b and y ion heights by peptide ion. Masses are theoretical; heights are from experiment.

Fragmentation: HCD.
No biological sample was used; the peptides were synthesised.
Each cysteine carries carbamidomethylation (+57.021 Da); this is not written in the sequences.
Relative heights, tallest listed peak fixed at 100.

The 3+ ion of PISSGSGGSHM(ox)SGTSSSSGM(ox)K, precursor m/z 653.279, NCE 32
147.113 | 6 y1
211.144 | 8 b2
298.176 | 23 b3
385.208 | 16 b4
507.719 | 4 b11++
525.234 | 5 y5
612.266 | 6 y6
699.298 | 6 y7
715.288 | 10 y15++
787.315 | 43 y17++
830.831 | 100 y18++
857.367 | 8 y9
944.399 | 10 y10
1091.434 | 4 y11

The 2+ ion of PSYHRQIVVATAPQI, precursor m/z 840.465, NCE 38
260.160 | 20 y2
357.213 | 100 y3
428.250 | 9 y4
441.733 | 47 b7++
491.267 | 63 b8++
540.801 | 40 b9++
576.320 | 22 b10++
641.315 | 21 b5
769.374 | 10 b6
981.526 | 17 b8
1080.595 | 19 b9
1151.632 | 12 b10
1252.680 | 20 b11
1323.717 | 31 b12

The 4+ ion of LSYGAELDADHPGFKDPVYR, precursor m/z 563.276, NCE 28
175.119 | 6 y1
201.123 | 40 b2
267.655 | 11 y4++
506.244 | 12 y13+++
534.303 | 37 y4
539.788 | 13 y9++
543.939 | 9 y14+++
586.953 | 5 y15+++
608.317 | 16 y10++
610.632 | 11 y16+++
629.639 | 22 y17+++
663.802 | 100 b13++
665.831 | 8 y11++
683.994 | 39 y18+++
701.349 | 16 y12++
758.863 | 47 y13++
815.405 | 53 y14++
879.926 | 23 y15++
915.444 | 10 y16++
943.955 | 32 y17++

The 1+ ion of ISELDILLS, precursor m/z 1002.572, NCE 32
201.123 | 18 b2
330.166 | 36 b3
443.250 | 25 b4
558.277 | 100 b5
671.361 | 54 b6
784.445 | 17 b7

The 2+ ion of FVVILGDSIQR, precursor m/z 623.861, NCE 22
175.119 | 3 y1
247.144 | 42 b2
303.178 | 4 y2
346.213 | 43 b3
394.717 | 2 y7++
416.262 | 2 y3
451.259 | 4 y8++
459.297 | 40 b4
500.793 | 17 y9++
503.294 | 7 y4
550.327 | 1 y10++
572.381 | 26 b5
618.321 | 11 y5
629.402 | 4 b6
675.342 | 100 y6
744.429 | 2 b7
788.426 | 61 y7
831.461 | 1 b8
901.510 | 42 y8
1000.579 | 43 y9
1072.604 | 1 b10
1099.647 | 1 y10

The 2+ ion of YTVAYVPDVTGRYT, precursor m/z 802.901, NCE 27
120.066 | 1 y1
265.118 | 15 b2
283.129 | 1 y2
364.187 | 11 b3
435.224 | 23 b4
439.230 | 1 y3
454.727 | 6 y8++
496.251 | 3 y4
504.261 | 2 y9++
585.793 | 1 y10++
597.299 | 5 y5
598.287 | 11 b5
661.841 | 1 b12++
670.846 | 1 y12++
696.367 | 9 y6
697.356 | 6 b6
743.372 | 1 b13++
811.394 | 2 y7
908.447 | 100 y8
909.435 | 26 b8
1007.516 | 22 y9
1008.504 | 6 b9
1170.579 | 19 y10
1241.616 | 14 y11
1322.674 | 1 b12
1340.684 | 5 y12
1441.732 | 1 y13